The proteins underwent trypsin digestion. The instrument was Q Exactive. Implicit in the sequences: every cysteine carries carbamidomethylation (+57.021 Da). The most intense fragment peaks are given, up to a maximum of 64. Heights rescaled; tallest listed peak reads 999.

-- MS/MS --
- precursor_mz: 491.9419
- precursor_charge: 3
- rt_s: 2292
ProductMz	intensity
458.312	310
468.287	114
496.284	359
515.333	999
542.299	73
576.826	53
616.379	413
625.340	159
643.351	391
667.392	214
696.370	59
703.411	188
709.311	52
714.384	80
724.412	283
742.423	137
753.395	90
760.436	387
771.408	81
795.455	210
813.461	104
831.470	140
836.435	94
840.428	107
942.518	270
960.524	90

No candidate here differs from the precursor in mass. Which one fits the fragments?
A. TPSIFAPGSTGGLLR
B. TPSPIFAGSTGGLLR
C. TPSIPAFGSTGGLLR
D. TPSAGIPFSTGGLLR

Selected: B, TPSPIFAGSTGGLLR. Matches among the b and y ions: 7 for A, 10 for B, 8 for C and 5 for D.

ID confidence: 99%
Peaks accounted for: 458.312 y4 | 468.287 a5 | 496.284 b5 | 515.333 y5 | 542.299 internal PSPIF | 616.379 y6 | 625.340 b6-H2O | 643.351 b6 | 696.370 b7-H2O | 703.411 y7 | 714.384 b7 | 742.423 y8-H2O | 753.395 b8-H2O | 760.436 y8 | 771.408 b8 | 813.461 y9-H2O | 831.470 y9 | 840.428 b9-H2O | 960.524 y10-H2O